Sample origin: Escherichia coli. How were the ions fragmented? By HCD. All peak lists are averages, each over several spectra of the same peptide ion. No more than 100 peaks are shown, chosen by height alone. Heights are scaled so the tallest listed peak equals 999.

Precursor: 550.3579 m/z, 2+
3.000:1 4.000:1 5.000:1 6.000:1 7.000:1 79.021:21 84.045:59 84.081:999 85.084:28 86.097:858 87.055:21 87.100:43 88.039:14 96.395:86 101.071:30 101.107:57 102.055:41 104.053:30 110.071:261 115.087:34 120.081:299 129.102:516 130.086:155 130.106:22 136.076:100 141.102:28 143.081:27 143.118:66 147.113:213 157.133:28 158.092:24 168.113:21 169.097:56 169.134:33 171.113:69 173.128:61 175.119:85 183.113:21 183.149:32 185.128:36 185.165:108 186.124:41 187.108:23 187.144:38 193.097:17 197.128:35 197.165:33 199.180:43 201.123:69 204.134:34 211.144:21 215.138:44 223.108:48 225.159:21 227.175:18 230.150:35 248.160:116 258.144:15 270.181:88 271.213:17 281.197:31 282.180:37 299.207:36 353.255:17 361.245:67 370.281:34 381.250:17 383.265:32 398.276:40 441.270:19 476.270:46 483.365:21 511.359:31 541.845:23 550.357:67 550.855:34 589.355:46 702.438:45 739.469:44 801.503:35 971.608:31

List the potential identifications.
1) KGLVILDLTK - 99%

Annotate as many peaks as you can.
84.081 -> imm K-NH3, 86.097 -> imm L/I, 129.102 -> y1-H2O+, 147.113 -> y1+, 130.086 -> y1-NH3+, 248.160 -> y2+, 270.181 -> internal GLV, 550.357 -> precursor++, 361.245 -> y3+, 101.107 -> a1+, 169.097 -> b2-NH3+, 476.270 -> y4+, 589.355 -> y5+, 702.438 -> y6+, 739.469 -> b7+, 87.100 -> imm L/I M+1, 186.124 -> b2+, 398.276 -> b4+, 282.180 -> b3-NH3+, 299.207 -> b3+, 230.150 -> y2-H2O+, 801.503 -> y7+, 370.281 -> a4+, 550.855 -> precursor++ M+1, 383.265 -> internal GLVI, 511.359 -> b5+, 281.197 -> b3-H2O+, 971.608 -> y9+, 85.084 -> imm K-NH3 M+1, 541.845 -> precursor-NH3++, 130.106 -> y1-H2O+ M+1, 168.113 -> b2-H2O+, 483.365 -> a5+, 441.270 -> internal VILD, 271.213 -> a3+, 381.250 -> b4-NH3+, 88.039 -> imm D

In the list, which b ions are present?
b2, b3, b4, b5 and b7.